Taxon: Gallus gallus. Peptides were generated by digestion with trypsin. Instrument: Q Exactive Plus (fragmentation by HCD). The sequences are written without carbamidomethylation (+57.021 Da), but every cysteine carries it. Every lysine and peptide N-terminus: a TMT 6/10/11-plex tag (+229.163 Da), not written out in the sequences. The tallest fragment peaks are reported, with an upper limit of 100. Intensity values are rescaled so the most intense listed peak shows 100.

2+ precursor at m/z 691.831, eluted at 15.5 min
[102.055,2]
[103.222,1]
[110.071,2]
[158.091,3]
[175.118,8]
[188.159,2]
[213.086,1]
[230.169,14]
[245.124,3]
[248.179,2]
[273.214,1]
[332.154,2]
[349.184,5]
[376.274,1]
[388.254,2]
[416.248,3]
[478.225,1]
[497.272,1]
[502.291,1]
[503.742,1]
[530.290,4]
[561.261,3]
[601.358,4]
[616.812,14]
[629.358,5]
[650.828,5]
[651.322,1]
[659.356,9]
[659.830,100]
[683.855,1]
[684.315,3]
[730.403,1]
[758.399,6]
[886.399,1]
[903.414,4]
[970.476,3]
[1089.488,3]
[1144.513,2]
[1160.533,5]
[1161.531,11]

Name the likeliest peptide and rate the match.
WNVEM[+15.9949]ESSR
Estimated probability: 0.99

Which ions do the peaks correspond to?
102.055 = immonium E, 158.091 = y(1)-NH3, 175.118 = y(1), 230.169 = tag ion, 245.124 = y(2)-NH3, 332.154 = y(3)-NH3, 349.184 = y(3), 388.254 = a(1), 416.248 = b(1), 478.225 = y(4), 502.291 = a(2), 530.290 = b(2), 561.261 = y(5)-CH4SO, 601.358 = a(3), 629.358 = b(3), 659.830 = p-CH4SO 2+, 730.403 = a(4), 758.399 = b(4), 903.414 = y(8)-CH4SO, 970.476 = b(6)-CH4SO

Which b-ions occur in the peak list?
b1, b2, b3 and b4.

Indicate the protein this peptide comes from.
Interacts with SUPT6H, CTD assembly factor 1 (IWS1, E1BRQ9), residues 639 to 647.

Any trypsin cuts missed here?
Count: 0.

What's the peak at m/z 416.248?
The ion b(1) gives the peak at m/z 416.248; it corresponds to the first residue (W), charge 1+.